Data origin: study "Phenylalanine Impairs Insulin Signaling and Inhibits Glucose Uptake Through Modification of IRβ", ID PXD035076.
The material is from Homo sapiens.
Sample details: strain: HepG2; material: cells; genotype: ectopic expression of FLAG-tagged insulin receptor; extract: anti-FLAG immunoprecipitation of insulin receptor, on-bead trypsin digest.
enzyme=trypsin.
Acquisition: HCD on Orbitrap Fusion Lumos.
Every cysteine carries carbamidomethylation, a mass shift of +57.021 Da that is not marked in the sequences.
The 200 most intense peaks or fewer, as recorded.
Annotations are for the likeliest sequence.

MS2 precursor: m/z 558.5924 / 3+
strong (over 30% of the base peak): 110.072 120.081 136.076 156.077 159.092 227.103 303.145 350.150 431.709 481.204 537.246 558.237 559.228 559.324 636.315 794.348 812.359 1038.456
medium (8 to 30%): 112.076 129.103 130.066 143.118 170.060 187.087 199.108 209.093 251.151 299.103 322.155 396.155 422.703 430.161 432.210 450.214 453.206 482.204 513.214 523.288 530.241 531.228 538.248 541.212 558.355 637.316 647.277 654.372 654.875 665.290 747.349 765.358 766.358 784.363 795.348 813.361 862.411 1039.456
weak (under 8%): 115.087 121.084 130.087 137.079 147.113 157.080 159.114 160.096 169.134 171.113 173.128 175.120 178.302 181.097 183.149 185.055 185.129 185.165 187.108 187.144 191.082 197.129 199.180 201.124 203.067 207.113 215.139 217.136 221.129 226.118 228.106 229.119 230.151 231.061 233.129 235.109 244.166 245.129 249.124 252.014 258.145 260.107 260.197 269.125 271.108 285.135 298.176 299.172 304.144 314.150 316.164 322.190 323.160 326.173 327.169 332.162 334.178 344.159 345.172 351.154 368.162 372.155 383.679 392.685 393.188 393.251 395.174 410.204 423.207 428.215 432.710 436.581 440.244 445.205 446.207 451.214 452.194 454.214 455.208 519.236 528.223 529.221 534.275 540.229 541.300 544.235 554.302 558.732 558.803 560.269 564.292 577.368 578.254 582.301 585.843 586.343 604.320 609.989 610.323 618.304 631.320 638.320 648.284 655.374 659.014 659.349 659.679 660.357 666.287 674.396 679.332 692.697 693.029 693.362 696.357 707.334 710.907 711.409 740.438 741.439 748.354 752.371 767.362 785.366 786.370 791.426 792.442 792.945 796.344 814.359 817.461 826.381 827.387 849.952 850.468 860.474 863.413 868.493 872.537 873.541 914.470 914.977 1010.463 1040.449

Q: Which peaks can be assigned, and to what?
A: imm H = 110.072 | imm F = 120.081 | imm F 13C = 121.084 | y1 = 156.077 | y1 13C = 157.080 | int. VS-CO = 159.114 | int. VS = 187.108 | int. PE-CO = 199.108 | int. DL-CO = 201.124 | a2 = 203.067 | int. SF-CO = 207.113 | int. PE-H2O = 209.093 | int. FP-CO = 217.136 | int. PE = 227.103 | int. PE 13C = 228.106 | int. DL = 229.119 | b2 = 231.061 | int. SF = 235.109 | int. FP = 245.129 | int. LH = 251.151 | y4 2+ = 269.125 | y2-H2O = 285.135 | y2 = 303.145 | int. PSF-H2O = 314.150 | int. VSF-H2O = 316.164 | int. PEV = 326.173 | int. PSF = 332.162 | int. VSF = 334.178 | y7-H2O 2+ = 422.703 | y7-H2O 2+ 13C = 423.207 | y7 2+ = 431.709 | y7 2+ 13C = 432.210 | y7 2+ 13C2 = 432.710 | b8-H2O 2+ = 446.207 | y3 = 450.214 | y3 13C = 451.214 | b8 2+ = 455.208 | b4 = 481.204 | b4 13C = 482.204 | y4-H2O = 519.236 | y4 = 537.246 | y4 13C = 538.248 | int. PEVSF = 560.269 | b5 = 578.254 | y5-H2O = 618.304 | y5 = 636.315 | y5 13C = 637.316 | y5 13C2 = 638.320 | b6-H2O = 647.277 | b6-H2O 13C = 648.284 | b6 = 665.290 | y6-H2O = 747.349 | y6-H2O 13C = 748.354 | y6 = 765.358 | y6 13C = 766.358 | y6 13C2 = 767.362 | a7 = 784.363 | a7 13C = 785.366 | a7 13C2 = 786.370 | b7-H2O = 794.348 | b7-H2O 13C = 795.348 | b7 = 812.359 | b7 13C = 813.361 | b7 13C2 = 814.359 | y7 = 862.411 | y7 13C = 863.413 | a9 = 1010.463 | b9 = 1038.456 | b9 13C = 1039.456

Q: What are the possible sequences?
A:
1. DDLHPSFPEVSFFH [0.99]

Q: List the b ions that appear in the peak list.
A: b2, b4, b5, b6, b7, b8 and b9.